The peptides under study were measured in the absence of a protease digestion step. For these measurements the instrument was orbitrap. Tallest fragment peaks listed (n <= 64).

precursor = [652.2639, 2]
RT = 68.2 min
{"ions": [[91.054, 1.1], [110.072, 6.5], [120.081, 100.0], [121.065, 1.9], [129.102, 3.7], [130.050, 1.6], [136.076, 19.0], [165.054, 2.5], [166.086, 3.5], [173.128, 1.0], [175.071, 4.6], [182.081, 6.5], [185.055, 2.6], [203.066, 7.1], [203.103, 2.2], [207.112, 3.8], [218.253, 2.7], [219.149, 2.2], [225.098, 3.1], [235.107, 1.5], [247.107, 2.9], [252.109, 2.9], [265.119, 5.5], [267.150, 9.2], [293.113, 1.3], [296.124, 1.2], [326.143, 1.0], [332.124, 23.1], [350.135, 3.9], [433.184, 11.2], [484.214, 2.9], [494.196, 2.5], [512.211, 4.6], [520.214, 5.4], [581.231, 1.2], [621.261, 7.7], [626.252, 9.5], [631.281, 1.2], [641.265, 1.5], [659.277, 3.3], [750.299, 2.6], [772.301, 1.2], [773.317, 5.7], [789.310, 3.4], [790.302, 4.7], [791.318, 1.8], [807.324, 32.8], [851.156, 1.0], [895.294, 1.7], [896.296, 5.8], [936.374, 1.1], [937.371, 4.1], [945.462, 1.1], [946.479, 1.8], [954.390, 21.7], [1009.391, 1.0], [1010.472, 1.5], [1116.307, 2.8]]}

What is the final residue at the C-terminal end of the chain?
Residue: tyrosine (Y).

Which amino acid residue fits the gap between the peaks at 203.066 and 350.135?
The step is 147.069; phenylalanine (F) has residue mass 147.068 and matches it.

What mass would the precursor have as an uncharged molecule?
The m/z less the proton mass (1.00728), all multiplied by 2, is 1302.513 Da.

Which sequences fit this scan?
DSFFGETSHNY (0.99)

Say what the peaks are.
y(1)+: 182.081
y(2)+: 296.124
y(3)+: 433.184
y(4)+: 520.214
y(5)+: 621.261
y(6)+: 750.299
y(7)+: 807.324
y(8)+: 954.390
b(2)+: 203.066
b(3)+: 350.135
y(7)-H2O+: 789.310
y(7)-NH3+: 790.302
y(8)-H2O+: 936.374
y(8)-NH3+: 937.371
b(2)-H2O+: 185.055
b(3)-H2O+: 332.124
a(2)+: 175.071
internal SF-CO: 207.112
internal SH: 225.098
internal SF: 235.107
internal HN: 252.109
internal TSH: 326.143
immonium H: 110.072
immonium F: 120.081
immonium Y: 136.076

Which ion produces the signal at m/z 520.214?
That's y(4)+ at m/z 520.214, in other words the last 4 residues (SHNY), charge 1+.

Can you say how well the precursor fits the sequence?
The mass error is -1.6 ppm, as the calculated m/z is 652.2649.

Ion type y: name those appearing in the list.
y1, y2, y3, y4, y5, y6, y7 and y8.